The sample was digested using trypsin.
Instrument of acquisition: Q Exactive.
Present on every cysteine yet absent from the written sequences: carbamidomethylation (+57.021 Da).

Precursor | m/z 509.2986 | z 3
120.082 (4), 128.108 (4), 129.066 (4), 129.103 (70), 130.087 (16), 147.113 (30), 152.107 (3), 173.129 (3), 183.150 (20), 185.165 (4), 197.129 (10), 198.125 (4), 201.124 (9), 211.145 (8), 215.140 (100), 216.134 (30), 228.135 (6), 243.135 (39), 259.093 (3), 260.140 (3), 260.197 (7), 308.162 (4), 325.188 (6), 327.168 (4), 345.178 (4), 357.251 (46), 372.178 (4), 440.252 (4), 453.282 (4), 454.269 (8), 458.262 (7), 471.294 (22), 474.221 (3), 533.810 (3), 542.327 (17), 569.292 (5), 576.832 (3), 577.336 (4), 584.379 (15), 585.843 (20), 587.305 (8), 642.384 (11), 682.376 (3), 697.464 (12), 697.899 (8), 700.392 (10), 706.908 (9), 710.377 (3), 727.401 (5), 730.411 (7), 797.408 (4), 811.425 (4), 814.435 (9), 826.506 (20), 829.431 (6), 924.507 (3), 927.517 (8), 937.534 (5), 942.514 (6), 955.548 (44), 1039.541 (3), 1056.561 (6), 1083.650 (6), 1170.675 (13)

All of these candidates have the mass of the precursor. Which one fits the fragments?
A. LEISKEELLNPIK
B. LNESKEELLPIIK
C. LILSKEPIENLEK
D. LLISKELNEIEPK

A - LEISKEELLNPIK.

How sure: almost certain
Peak annotations: 129.103: y1-H2O; 130.087: y1-NH3; 147.113: y1; 173.129: int(IS-CO); 183.150: int(PI-CO); 198.125: int(SK-H2O); 201.124: int(IS); 211.145: int(PI); 215.140: a2; 216.134: int(SK); 228.135: int(LN); 243.135: b2; 259.093: int(EE); 260.197: y2; 325.188: int(LNP); 327.168: int(SKE-H2O); 345.178: int(SKE); 357.251: y3; 372.178: int(EEL); 453.282: y4-H2O; 454.269: y4-NH3; 458.262: int(EISK); 471.294: y4; 474.221: int(SKEE); 533.810: y9-NH3++; 542.327: y9++; 576.832: y10-H2O++; 577.336: y10-H2O++ isotope; 584.379: y5; 585.843: y10++; 642.384: y11++; 682.376: b6-H2O; 697.464: y6; 697.899: y12-H2O++; 700.392: b6; 706.908: y12++; 811.425: b7-H2O; 826.506: y7; 829.431: b7; 924.507: b8-H2O; 937.534: y8-H2O; 942.514: b8; 955.548: y8; 1083.650: y9; 1170.675: y10